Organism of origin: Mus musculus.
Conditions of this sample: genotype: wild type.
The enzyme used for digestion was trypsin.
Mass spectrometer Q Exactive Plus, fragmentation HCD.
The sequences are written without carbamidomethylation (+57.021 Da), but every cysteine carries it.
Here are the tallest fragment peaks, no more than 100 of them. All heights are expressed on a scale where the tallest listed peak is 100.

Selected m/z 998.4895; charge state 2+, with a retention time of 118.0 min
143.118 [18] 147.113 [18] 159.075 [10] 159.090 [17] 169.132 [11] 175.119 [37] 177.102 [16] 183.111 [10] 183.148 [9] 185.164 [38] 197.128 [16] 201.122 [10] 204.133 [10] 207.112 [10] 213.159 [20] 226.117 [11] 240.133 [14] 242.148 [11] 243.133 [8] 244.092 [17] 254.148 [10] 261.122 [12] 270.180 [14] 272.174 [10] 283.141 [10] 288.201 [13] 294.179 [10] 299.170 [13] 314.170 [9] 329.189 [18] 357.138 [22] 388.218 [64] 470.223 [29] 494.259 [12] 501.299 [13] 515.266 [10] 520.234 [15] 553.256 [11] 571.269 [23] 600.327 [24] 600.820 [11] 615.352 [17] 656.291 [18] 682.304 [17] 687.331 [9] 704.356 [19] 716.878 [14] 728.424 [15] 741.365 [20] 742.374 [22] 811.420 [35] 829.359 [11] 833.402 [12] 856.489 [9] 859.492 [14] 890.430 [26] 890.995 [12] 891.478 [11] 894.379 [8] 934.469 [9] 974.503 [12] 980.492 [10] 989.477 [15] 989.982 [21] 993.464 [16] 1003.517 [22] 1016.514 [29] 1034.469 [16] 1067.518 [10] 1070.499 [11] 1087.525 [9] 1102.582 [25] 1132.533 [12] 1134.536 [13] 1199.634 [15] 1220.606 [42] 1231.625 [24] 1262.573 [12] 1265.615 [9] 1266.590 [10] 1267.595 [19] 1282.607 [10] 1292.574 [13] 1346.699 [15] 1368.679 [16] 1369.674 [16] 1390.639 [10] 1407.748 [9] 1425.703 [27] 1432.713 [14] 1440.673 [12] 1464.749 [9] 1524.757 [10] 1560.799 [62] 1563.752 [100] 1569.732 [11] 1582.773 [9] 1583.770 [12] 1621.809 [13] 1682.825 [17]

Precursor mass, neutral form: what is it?
The value is 1994.964 Da, the product of (m/z − 1.00728) and 2.

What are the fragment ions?
y1 +R = 175.119, y5 = 520.234, y7 +AL = 704.356, y8 +W = 890.430, y9 +I = 1003.517, y10 +V = 1102.582, y11 +E = 1231.625, y12 +H = 1368.679, y13 +G = 1425.703, y14 +V = 1524.757, y15 +P = 1621.809, y15(2+) = 811.420, b2 +SA = 159.075, b6 = 571.269, b9 +GHE = 894.379, b10 +V = 993.464, y7-17 = 687.331, b4-18 = 357.138, b6-18 = 553.256, precursor-18(2+) = 989.477, precursor-17(2+) = 989.982, int(ALG) = 242.148, int(PVG) = 254.148, int(LGAG) = 299.170, imm W = 159.090, y12+i = 1369.674

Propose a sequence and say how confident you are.
SATDPVGHEVIWALGAGCR, very strong, 99%